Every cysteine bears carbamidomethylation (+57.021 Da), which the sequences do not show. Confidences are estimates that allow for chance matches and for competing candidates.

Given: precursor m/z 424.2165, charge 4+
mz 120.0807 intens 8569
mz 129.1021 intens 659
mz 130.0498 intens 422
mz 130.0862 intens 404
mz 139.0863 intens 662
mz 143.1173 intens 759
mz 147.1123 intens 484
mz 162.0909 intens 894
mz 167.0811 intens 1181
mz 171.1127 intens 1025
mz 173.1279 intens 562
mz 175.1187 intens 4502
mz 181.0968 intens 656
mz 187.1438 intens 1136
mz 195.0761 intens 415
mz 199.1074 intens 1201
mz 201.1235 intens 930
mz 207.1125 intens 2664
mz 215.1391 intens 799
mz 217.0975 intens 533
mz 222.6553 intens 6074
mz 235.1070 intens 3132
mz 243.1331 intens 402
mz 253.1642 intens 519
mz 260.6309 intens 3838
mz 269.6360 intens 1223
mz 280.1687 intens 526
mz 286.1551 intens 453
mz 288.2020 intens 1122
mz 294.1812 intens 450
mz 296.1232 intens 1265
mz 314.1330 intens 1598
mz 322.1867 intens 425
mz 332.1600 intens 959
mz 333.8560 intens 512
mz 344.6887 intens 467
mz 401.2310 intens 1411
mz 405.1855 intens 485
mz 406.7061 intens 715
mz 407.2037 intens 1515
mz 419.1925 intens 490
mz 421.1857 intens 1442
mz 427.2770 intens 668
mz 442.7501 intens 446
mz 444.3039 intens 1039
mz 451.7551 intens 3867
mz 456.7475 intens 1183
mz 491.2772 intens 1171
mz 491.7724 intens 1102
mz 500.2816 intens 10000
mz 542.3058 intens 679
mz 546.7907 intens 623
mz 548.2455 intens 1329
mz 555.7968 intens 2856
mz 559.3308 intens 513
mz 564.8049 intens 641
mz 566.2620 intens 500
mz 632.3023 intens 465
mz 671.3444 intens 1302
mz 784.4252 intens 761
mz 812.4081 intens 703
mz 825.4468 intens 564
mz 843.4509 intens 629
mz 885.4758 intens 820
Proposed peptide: FSFSPEPTLEDIRR
Est. probability: 99%
Modifications: none
Formula: C76H116N20O24
Monoisotopic mass: 1692.8471 Da
Precursor error: -6.0 ppm
Share of listed intensity explained: 73%
Backbone bonds with an ion: 9 of 13
Source protein: dCTP pyrophosphatase 1 (DCTPP1, Q9H773)
Protein positions: 23-36
Taxon: Homo sapiens
Labelled peaks: 500.28 y8++ | 120.08 imm F | 222.66 y3++ | 175.12 y1 | 451.76 y7++ | 235.11 b2 | 555.80 y9-H2O++ | 207.11 a2 | 314.13 internal SPE | 401.23 y6++ | 548.25 b5-H2O | 671.34 y5-NH3 | 296.12 internal SPE-H2O | 199.11 internal PT | 491.28 y8-H2O++ | 187.14 internal TL-CO | 491.77 y8-NH3++ | 444.30 y3 | 171.11 internal PT-CO | 332.16 internal FSP | 885.48 y7-NH3 | 215.14 internal TL | 784.43 y6-NH3 | 542.31 y4-NH3 | 427.28 y3-NH3 | 181.10 internal PT-H2O | 564.80 y9++ | 217.10 b2-H2O | 280.17 y4++ | 559.33 y4 | 333.86 y8+++ | 566.26 b5 | 419.19 internal SFSP | 344.69 y5++ | 442.75 y7-H2O++ | 243.13 internal LE

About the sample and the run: Sample organism: Homo sapiens. Protease: trypsin. For these spectra the fragmentation method was HCD.